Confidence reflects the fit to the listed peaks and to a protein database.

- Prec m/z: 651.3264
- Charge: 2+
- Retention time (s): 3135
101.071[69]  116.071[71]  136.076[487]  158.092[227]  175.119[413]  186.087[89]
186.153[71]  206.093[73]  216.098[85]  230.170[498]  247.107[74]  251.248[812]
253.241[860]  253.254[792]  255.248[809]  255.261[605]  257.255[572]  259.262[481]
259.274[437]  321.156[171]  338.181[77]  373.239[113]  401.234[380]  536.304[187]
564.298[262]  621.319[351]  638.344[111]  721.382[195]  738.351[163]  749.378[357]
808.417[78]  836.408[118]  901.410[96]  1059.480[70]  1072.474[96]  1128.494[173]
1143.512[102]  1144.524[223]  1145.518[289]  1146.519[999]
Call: [TMT6plex]-GNYGQSQYR [0.99]
PTMs: a TMT 6/10/11-plex tag on the N-terminus
Formula: C53[13C]4H85N16[15N]O18
Share of listed intensity explained: 35%
Backbone bonds with an ion: 7 of 8
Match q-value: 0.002
From protein: Epidermal growth factor receptor kinase substrate 8 (MGAL_10B049922, A0A8B6GM96)
Location: 208-216
Neutral mass: 1300.638 Da
Matched peaks: {"230.170": "tag ion", "136.076": "immonium Y", "175.119": "y1", "401.234": "b2", "749.378": "b5", "621.319": "b4", "564.298": "b3", "158.092": "y1-NH3", "721.382": "a5", "536.304": "a3", "321.156": "y2-NH3", "738.351": "y6", "836.408": "b6", "373.239": "a2", "901.410": "y7", "808.417": "a6", "338.181": "y2", "101.071": "immonium Q"}

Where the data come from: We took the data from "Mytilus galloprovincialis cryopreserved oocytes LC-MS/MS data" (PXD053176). Organism: Mytilus galloprovincialis. Experimental condition: material: oocytes; multiplexed conditions: seawater control, DMSO 1.5 M, ethylene glycol 1.5 M, each cryoprotectant with flash freezing or monitored slow freezing; fraction: 2. The proteins had been digested by trypsin. Measurements were performed with LTQ Orbitrap Elite as the instrument.